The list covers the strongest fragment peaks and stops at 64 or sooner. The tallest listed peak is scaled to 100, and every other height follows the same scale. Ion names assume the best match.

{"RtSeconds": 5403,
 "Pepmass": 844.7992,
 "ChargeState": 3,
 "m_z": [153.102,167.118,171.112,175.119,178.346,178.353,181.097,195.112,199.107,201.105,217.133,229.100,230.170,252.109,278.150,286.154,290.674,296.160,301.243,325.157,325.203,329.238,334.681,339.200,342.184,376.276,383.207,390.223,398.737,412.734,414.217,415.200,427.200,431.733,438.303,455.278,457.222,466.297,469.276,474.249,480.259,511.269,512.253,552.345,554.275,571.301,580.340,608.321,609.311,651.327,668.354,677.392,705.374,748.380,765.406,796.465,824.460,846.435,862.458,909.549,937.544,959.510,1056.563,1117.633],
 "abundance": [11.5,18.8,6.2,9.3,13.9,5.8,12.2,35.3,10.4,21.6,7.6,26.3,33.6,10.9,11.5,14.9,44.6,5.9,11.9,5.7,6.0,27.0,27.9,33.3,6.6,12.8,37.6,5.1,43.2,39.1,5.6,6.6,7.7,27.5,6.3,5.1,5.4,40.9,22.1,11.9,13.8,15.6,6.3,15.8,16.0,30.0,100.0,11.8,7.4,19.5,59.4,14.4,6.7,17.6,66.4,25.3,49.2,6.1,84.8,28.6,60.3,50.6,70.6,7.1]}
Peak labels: 175.119 is y1 +R; 474.249 is y4 +PMA; 571.301 is y5 +P; 286.154 is y5++; 668.354 is y6 +P; 334.681 is y6++; 765.406 is y7 +P; 383.207 is y7++; 862.458 is y8 +P; 431.733 is y8++; 959.510 is y9 +P; 480.259 is y9++; 1056.563 is y10 +P; 329.238 is b1 +[+229.1629]-V; 466.297 is b2 +H; 580.340 is b3 +N; 290.674 is b3++; 677.392 is b4 +P; 339.200 is b4++; 824.460 is b5 +F; 412.734 is b5++; 937.544 is b6 +L; 469.276 is b6++; 457.222 is y4-NH3; 554.275 is y5-NH3; 651.327 is y6-NH3; 748.380 is y7-NH3; 1117.633 is b8-H2O; 301.243 is a1; 438.303 is a2; 552.345 is a3; 796.465 is a5; 909.549 is a6; 167.118 is int(PP-CO); 171.112 is int(PT-CO); 181.097 is int(PT-H2O); 195.112 is int(PP); 199.107 is int(PT); 201.105 is int(PM-CO); 229.100 is int(PM); 252.109 is int(HN); 278.150 is int(PTP-H2O); 296.160 is int(PTP); 342.184 is int(PML); 427.200 is int(PTPM); 230.170 is cleaved tag
Call: [+229.1629]-VHNPFLPTPMLPPPPPPPMAR (secure, 99%)
Elemental formula: C117[13C]4H187N28[15N]O26S2; Theoretical neutral mass: 2531.3748 Da; Error: +0.4 ppm; Share of listed intensity explained: 88%; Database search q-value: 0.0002

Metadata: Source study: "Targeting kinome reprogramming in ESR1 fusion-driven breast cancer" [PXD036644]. Organisms in this study: Homo sapiens and Mus musculus. Recorded for this sample: material: patient-derived xenograft tumor; clinical group: ER-positive breast cancer; fraction: 05. Enzymatic digestion was performed using trypsin. Acquisition: HCD on LTQ Orbitrap.